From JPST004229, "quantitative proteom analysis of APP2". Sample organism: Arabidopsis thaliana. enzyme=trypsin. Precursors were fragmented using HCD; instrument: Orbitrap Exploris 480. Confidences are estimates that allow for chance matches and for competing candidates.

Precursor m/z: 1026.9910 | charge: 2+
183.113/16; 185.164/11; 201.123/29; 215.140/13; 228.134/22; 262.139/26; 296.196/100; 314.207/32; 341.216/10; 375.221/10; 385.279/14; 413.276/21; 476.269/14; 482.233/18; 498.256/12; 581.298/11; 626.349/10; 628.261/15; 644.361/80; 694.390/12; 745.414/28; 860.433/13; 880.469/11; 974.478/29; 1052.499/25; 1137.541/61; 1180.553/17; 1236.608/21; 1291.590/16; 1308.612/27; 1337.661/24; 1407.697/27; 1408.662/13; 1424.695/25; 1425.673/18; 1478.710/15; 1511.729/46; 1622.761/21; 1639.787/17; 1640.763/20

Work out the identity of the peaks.
1308.612 is y12; 1407.697 is y13; 1052.499 is y10; 1640.763 is b16-18; 482.233 is y4; 1180.553 is y11; 1291.590 is y12-17; 1478.710 is y14; 215.140 is a2; 1408.662 is b14-64; 694.390 is y6; 880.469 is y8; 581.298 is y5

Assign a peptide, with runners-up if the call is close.
ELGM[Oxidation]QAVQQGDADLVSYGR, probability 99%
Looks chimeric with: VTIVQSSTVYNDTPATIDK (2+, m/z 1026.53): 201.123 is b2; 262.139 is y2; 314.207 is b3; 375.221 is y3; 413.276 is b4; 476.269 is y4; 644.361 is y6; 860.433 is y8; 974.478 is y9; 1137.541 is y10; 1236.608 is y11; 1337.661 is y12